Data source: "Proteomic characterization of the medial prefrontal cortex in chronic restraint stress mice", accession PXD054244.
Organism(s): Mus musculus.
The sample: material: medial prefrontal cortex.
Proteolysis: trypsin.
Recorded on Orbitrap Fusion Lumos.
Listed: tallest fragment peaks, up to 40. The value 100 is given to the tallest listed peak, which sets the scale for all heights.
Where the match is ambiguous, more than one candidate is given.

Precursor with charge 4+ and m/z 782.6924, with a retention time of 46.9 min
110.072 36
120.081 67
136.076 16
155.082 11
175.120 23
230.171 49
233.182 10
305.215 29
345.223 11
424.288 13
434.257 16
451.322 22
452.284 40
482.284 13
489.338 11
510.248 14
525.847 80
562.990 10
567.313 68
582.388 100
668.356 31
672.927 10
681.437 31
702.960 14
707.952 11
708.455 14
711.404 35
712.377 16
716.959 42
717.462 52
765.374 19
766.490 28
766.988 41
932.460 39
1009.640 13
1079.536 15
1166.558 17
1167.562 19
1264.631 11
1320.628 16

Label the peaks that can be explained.
110.072: imm(H)
120.081: imm(F)
136.076: imm(Y)
155.082: internal GP
175.120: y1
305.215: intact tag
345.223: y3
434.257: b1
482.284: y4
525.847: b4^2
582.388: b5^2
672.927: b7-NH3^2
681.437: b7^2
707.952: b8-H2O^2
708.455: b8-NH3^2
712.377: y6
716.959: b8^2
717.462: b8^2 M+1
766.490: b9^2
766.988: b9^2 M+1
932.460: y8
1079.536: y9
1166.558: y10
1167.562: y10 M+1
1320.628: y12

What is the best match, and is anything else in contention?
(tmtpro)-EALK(tmtpro)LPTAVFEGPSFGYTEHAVR
ID confidence: 0.90

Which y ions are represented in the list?
y1, y3, y4, y6, y8, y9, y10 and y12.

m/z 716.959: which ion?
The peak at m/z 716.959 is b8^2: the first 8 residues (EALKLPTA), charge 2+.

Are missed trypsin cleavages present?
The number of missed sites is 1: after K4.

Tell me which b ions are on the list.
b1, b4, b5, b7, b8 and b9.